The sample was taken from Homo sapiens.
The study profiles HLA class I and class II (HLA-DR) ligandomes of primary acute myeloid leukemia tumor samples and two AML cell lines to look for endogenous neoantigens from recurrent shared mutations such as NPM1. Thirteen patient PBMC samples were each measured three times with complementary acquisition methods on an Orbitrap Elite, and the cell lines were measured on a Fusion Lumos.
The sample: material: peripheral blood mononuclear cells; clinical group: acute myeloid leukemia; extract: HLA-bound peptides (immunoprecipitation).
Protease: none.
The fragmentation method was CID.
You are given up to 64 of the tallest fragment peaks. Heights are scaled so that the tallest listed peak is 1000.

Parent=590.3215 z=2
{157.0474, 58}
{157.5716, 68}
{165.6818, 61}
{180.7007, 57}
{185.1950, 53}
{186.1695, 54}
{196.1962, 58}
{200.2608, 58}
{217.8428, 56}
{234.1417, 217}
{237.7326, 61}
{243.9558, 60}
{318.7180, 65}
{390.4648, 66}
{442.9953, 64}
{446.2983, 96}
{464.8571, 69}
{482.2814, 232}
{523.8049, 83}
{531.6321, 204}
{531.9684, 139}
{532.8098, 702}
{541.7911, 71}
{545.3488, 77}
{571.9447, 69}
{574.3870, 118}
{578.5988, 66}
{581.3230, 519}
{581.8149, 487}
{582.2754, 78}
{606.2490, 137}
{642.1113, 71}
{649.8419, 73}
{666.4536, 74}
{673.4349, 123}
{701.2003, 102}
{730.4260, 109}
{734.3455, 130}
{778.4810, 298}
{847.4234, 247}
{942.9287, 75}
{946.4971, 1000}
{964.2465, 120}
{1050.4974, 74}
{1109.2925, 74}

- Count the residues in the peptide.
  It has 11 residues.

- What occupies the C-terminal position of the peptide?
  Serine, S.

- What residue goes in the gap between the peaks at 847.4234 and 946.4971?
  The observed gap, 99.0737, agrees with the residue mass of valine (V), 99.0684.

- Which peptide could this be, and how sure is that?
  DTGQGFKLVKS
Posterior probability: 0.99

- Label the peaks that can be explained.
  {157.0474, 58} [?]
{157.5716, 68} [?]
{165.6818, 61} [?]
{180.7007, 57} [?]
{185.1950, 53} [?]
{186.1695, 54} [?]
{196.1962, 58} [?]
{200.2608, 58} [?]
{217.8428, 56} [?]
{234.1417, 217} [y2+]
{237.7326, 61} [?]
{243.9558, 60} [?]
{318.7180, 65} [?]
{390.4648, 66} [?]
{442.9953, 64} [?]
{446.2983, 96} [y4+]
{464.8571, 69} [?]
{482.2814, 232} [y9++]
{523.8049, 83} [y10-H2O++]
{531.6321, 204} [?]
{531.9684, 139} [?]
{532.8098, 702} [y10++]
{541.7911, 71} [?]
{545.3488, 77} [?]
{571.9447, 69} [?]
{574.3870, 118} [y5+]
{578.5988, 66} [?]
{581.3230, 519} [prec-H2O++]
{581.8149, 487} [prec-NH3++]
{582.2754, 78} [?]
{606.2490, 137} [b6+]
{642.1113, 71} [?]
{649.8419, 73} [?]
{666.4536, 74} [?]
{673.4349, 123} [?]
{701.2003, 102} [?]
{730.4260, 109} [?]
{734.3455, 130} [b7+]
{778.4810, 298} [y7+]
{847.4234, 247} [b8+]
{942.9287, 75} [?]
{946.4971, 1000} [b9+]
{964.2465, 120} [?]
{1050.4974, 74} [?]
{1109.2925, 74} [?]